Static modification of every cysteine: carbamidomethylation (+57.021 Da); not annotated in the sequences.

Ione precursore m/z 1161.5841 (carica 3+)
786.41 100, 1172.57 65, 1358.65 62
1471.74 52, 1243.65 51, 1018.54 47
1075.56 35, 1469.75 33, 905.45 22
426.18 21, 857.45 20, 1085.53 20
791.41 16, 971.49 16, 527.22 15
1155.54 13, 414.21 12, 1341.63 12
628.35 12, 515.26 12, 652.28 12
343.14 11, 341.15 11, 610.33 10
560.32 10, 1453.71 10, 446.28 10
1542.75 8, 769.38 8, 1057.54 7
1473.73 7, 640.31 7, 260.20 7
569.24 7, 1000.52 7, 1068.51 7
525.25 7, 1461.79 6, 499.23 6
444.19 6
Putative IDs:
#1 YLHTLYNLGPAPEPNMTVLWSNNAPENWIK - 0.99
Modifications: none
Elemental formula: C161H236N40O45S
Precursor mass error: +5.0 ppm
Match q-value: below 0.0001
Source protein: Formate acetyltransferase (pflB, A0AAE6IX37)
Peak annotations: y2 260.20, internal-EPN 341.15, internal-PNM 343.14, b3 414.21, internal-PNMT 444.19, y3 446.28, b4 515.26, internal-PENW 527.22, y4 560.32, internal-PEPNM 569.24, b5-H2O 610.33, b5 628.35, internal-PENWI 640.31, y6-NH3 769.38, y6 786.41, b6 791.41, y7 857.45, b7 905.45, y8 971.49, b8-H2O 1000.52, b8 1018.54, y9-NH3 1068.51, b9 1075.56, y9 1085.53, y10-NH3 1155.54, y10 1172.57, b11 1243.65, y11-NH3 1341.63, y11 1358.65, y12-H2O 1453.71, b13 1469.75, y12 1471.74

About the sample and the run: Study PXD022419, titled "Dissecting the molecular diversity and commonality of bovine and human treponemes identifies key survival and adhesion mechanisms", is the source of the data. Recorded for this sample: organism: Treponema phagedenis; material: cell pellet. The sample was digested using trypsin. These spectra were measured on Q Exactive.